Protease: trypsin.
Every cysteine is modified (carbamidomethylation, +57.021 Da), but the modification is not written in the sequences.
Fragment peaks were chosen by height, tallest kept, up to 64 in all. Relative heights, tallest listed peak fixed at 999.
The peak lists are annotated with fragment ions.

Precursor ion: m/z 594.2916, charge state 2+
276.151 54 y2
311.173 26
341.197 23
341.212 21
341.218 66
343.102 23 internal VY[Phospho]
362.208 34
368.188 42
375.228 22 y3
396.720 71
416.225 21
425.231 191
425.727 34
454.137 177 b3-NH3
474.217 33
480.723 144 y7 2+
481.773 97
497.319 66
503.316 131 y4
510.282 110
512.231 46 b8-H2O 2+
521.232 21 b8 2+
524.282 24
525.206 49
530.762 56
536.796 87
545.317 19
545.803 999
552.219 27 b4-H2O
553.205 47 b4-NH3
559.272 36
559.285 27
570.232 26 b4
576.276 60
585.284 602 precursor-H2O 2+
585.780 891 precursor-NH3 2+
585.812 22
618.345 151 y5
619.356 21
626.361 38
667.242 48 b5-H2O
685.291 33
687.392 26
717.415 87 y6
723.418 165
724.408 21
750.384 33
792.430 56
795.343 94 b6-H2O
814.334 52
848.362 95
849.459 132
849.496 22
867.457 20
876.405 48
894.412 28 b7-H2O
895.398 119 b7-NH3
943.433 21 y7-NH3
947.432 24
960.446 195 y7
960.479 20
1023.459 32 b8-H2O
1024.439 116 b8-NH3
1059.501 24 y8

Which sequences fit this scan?
QVY[Phospho]VDKVEK
Conf.: very high

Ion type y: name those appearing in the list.
y2, y3, y4, y5, y6, y7 and y8.

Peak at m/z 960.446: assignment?
m/z 960.446 represents y7, namely the last 7 residues (YVDKVEK), charge 1+.